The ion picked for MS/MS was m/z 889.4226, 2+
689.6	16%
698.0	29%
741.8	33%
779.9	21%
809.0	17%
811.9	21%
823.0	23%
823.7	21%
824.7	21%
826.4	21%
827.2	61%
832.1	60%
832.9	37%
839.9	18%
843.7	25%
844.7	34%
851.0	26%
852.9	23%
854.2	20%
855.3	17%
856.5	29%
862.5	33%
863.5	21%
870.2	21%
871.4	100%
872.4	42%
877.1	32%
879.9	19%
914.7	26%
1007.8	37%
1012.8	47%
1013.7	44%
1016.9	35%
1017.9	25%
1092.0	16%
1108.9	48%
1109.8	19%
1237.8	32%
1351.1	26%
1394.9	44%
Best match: EQGLLETTEDLSEGEK
P(correct): 90%
PTMs: none
Chemical formula: C73H120N18O33
Theoretical neutral mass: 1776.8265 Da
Precursor mass error: +2.3 ppm
Intensity explained: 13%
Protein match: Sucrose-phosphate synthase (Sps2, D8RMM3)
Species: Selaginella moellendorffii
Neutral mass: 1776.831 Da
Order taken from the database: E1-L4, T8-K16
Interpreted peaks: y10 (1108.9) | y9 (1007.8) | y11 (1237.8) | y12 (1351.1) | y10 13C (1109.8)

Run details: Sample source (organism): Selaginella moellendorffii. Sample details: run type: fraction series; material: green tissue; extract: native protein extract, size exclusion chromatography; fraction: SEC fraction 03. Proteolysis: trypsin. The mass spectrometer used for acquisition was Orbitrap Fusion Lumos. Fragment m/z values are accurate only to about 0.5.